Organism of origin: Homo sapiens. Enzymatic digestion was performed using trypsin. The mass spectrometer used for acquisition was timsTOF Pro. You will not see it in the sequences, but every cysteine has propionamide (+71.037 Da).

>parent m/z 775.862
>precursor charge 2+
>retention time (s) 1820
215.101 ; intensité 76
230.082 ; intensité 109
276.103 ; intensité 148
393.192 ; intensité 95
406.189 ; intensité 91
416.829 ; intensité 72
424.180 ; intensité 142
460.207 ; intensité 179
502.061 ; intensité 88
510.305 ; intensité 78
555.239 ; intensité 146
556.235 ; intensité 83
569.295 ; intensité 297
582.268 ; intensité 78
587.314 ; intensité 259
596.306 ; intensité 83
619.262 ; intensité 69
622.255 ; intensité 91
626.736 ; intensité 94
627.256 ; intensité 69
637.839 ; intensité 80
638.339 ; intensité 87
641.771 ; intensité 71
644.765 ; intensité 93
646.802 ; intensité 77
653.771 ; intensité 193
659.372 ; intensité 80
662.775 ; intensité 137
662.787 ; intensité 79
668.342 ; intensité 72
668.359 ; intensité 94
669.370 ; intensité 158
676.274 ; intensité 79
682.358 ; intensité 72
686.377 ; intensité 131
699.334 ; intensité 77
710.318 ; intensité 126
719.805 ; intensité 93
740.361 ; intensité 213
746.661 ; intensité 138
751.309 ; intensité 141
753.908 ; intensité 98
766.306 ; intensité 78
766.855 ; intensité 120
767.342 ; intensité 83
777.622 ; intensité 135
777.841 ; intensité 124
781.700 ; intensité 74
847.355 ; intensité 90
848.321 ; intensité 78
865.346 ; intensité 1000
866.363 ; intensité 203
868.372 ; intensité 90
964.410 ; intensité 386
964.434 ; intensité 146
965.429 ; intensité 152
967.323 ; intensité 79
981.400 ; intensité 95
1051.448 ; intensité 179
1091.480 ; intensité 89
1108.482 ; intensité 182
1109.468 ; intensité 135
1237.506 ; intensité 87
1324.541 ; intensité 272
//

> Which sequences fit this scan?
LLSEGSVGGESEGCR (almost certain, 99%)

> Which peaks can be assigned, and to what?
{"406.19": "y3", "622.26": "y5", "751.31": "y6", "865.35": "y8", "964.41": "y9", "1051.45": "y10", "1108.48": "y11", "1237.51": "y12", "619.26": "y12^2", "1324.54": "y13", "662.78": "y13^2", "587.31": "b6", "686.38": "b7", "848.32": "y8-NH3", "653.77": "y13-H2O^2", "710.32": "y14-H2O^2", "569.30": "b6-H2O", "668.36": "b7-H2O", "766.86": "precursor-H2O^2", "767.34": "precursor-NH3^2"}